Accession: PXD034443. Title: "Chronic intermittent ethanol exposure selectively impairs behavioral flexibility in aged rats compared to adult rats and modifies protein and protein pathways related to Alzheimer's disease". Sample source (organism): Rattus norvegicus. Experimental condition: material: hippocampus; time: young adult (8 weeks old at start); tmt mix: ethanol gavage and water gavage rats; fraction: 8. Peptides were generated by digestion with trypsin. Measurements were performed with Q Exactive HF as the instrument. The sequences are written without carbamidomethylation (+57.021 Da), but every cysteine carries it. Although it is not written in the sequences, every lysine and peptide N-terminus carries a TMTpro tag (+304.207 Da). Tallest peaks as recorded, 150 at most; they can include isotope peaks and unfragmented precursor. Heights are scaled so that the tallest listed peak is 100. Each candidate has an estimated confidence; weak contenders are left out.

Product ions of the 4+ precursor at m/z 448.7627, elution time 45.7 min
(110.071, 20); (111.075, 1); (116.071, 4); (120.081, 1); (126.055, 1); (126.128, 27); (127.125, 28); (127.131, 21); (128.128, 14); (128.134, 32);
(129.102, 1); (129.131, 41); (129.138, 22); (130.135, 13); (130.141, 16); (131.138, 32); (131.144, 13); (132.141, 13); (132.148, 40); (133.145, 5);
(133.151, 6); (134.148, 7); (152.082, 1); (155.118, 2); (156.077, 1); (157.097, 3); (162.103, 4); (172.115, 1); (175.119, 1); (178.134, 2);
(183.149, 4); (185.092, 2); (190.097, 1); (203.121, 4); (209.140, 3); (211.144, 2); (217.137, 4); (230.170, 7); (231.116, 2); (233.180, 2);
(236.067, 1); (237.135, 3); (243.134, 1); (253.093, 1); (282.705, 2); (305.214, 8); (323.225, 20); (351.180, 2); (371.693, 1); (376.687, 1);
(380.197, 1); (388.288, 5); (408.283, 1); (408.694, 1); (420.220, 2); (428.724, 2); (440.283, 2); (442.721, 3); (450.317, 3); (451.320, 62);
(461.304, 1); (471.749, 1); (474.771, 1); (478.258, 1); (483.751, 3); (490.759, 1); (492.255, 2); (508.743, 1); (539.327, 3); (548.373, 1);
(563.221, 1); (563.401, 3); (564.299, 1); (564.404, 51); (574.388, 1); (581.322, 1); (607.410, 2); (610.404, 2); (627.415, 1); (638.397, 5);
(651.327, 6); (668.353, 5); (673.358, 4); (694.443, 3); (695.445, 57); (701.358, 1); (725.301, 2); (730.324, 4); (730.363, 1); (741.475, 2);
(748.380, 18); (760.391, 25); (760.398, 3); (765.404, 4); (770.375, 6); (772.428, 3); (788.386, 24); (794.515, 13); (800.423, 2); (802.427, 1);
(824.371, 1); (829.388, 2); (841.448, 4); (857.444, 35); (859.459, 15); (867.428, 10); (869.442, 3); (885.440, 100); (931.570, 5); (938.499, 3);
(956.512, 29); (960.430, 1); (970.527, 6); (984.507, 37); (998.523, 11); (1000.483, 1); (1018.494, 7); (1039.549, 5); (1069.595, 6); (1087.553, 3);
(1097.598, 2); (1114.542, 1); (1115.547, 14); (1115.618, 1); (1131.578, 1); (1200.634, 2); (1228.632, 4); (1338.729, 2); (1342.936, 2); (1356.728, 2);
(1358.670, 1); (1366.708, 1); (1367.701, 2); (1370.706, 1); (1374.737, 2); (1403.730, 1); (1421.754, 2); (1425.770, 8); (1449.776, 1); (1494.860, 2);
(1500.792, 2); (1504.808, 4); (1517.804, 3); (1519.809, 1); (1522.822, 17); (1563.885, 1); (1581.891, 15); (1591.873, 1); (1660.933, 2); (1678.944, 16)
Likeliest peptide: LPSGSDHVMLK
Probability: 99%
PTMs: only the fixed ones | Calculated mass: 1791.0210 Da | Precursor mass error: +0.4 ppm | Explained intensity: 49% | Cleavages seen: 6 of 10 | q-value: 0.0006 | Measured neutral mass: 1791.022 Da | Order not shown by the fragments: P2-D6
Labelled peaks: 451.320 -> y1 +K, 564.404 -> y2 +L, 282.705 -> y2²⁺, 695.445 -> y3 +M, 794.515 -> y4 +V, 931.570 -> y5 +H, 1374.737 -> y10, 998.523 -> b7, 1097.598 -> b8 +V, 1228.632 -> b9 +M, 1115.618 -> y7-H2O, 1356.728 -> y10-H2O, 490.759 -> b7-H2O²⁺, 574.388 -> a3, 970.527 -> a7, 1069.595 -> a8, 1200.634 -> a9, 110.071 -> immonium H, 305.214 -> tag ion, 126.128 -> tag reporter, 127.125 -> tag reporter, 127.131 -> tag reporter, 128.128 -> tag reporter, 128.134 -> tag reporter, 129.131 -> tag reporter, 129.138 -> tag reporter, 130.135 -> tag reporter, 130.141 -> tag reporter, 131.138 -> tag reporter, 131.144 -> tag reporter, 132.141 -> tag reporter, 132.148 -> tag reporter, 133.145 -> tag reporter, 133.151 -> tag reporter, 134.148 -> tag reporter, 111.075 -> immonium H M+1